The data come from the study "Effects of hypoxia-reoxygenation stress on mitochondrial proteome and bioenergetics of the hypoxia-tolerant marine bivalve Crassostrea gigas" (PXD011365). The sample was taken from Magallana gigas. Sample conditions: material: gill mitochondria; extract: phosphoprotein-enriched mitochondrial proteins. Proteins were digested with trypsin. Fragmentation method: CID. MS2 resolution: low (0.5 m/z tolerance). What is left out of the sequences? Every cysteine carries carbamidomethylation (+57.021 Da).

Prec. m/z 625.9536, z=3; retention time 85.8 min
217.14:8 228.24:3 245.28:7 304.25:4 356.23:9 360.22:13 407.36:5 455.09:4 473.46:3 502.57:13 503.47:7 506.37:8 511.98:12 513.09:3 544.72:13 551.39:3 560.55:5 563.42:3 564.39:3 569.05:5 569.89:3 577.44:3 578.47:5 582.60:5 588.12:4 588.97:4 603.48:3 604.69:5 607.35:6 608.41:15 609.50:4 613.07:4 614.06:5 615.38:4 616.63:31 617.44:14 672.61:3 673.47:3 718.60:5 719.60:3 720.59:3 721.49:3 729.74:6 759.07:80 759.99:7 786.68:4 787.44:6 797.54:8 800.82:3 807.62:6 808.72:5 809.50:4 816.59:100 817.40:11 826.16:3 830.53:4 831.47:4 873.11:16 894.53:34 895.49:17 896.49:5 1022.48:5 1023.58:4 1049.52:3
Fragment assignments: 304.25 [y2] | 830.53 [y7] | 473.46 [y8^2] | 759.07 [y13^2] | 506.37 [y13^3] | 816.59 [y14^2] | 544.72 [y14^3] | 873.11 [y15^2] | 245.28 [b2] | 360.22 [b3] | 616.63 [b11^2] | 217.14 [a2]
Call: MLDPEDMVN(+0.98)SVKPDER, 0.85 / another sequence or form, 0.15
Modified residues: deamidation on N9 | Chemical formula: C77H126N20O30S2 | Monoisotopic mass: 1874.8390 Da | Precursor error: -0.0 ppm | Protein match: Alpha-actinin, sarcomeric (CGI_10003110, K1RH58) | Residues the ladder does not order: P4-V8, S10-V11, K12-D14, E15-R16